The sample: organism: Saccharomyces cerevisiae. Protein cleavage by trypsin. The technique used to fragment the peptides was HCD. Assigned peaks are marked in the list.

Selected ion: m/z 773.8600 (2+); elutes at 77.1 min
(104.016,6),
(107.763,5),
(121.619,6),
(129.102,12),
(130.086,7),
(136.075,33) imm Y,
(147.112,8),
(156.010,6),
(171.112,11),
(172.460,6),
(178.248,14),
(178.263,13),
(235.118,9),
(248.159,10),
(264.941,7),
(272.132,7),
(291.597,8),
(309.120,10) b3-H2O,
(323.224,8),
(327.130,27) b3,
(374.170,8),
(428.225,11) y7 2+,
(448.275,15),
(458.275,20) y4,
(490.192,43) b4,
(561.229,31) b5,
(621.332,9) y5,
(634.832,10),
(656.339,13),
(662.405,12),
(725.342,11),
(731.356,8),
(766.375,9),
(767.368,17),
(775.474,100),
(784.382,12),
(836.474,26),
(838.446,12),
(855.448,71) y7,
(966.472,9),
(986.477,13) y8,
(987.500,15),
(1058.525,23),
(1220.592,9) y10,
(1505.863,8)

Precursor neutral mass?
Result 1545.705 Da; calc: (m/z − 1.00728) × 2.

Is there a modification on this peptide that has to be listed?
Yes, specifically cyclisation to pyroglutamate on the N-terminus.

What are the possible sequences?
- (-17.03)-QSQYAMPHYPSVR | secure, 99%

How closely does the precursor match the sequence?
theoretical_mz=773.8590; error=+1.3 ppm.

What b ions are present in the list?
b3, b4 and b5.